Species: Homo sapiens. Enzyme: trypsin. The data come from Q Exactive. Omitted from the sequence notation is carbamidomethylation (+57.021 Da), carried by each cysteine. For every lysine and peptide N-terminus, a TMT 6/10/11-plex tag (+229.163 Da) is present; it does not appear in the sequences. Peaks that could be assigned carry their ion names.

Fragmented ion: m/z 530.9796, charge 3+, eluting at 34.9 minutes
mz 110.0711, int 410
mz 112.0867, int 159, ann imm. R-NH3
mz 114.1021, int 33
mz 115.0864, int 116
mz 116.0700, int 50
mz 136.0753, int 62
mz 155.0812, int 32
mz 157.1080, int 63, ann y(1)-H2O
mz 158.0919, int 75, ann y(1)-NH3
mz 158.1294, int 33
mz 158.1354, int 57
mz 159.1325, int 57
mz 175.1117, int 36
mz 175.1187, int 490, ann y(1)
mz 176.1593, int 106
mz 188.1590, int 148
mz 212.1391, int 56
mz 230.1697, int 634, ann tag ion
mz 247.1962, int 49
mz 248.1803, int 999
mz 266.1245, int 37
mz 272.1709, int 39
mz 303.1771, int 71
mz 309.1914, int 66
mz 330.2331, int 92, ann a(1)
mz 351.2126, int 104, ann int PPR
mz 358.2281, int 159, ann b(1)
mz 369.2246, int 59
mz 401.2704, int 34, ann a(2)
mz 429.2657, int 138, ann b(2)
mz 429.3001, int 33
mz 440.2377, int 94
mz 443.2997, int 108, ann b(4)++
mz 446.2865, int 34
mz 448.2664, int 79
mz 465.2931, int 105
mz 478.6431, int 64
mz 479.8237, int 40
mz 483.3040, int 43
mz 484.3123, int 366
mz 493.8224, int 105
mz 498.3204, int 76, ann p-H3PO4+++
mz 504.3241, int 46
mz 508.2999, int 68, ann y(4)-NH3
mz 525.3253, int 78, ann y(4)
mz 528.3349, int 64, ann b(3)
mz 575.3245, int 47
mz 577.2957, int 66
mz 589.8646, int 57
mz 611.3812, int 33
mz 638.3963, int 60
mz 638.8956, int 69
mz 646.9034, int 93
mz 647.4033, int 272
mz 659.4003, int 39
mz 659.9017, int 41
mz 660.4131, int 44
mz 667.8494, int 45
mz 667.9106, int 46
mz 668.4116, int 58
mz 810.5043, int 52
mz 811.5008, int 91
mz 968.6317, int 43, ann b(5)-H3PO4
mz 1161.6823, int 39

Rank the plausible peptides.
1. QAVKT[Phospho]PPRR (0.99)

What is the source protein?
Bromodomain-containing protein 8 (BRD8, Q9H0E9), residues 171 to 179.

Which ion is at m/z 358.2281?
The peak at m/z 358.2281 is assigned to b(1), which represents the first residue (Q), charge 1+.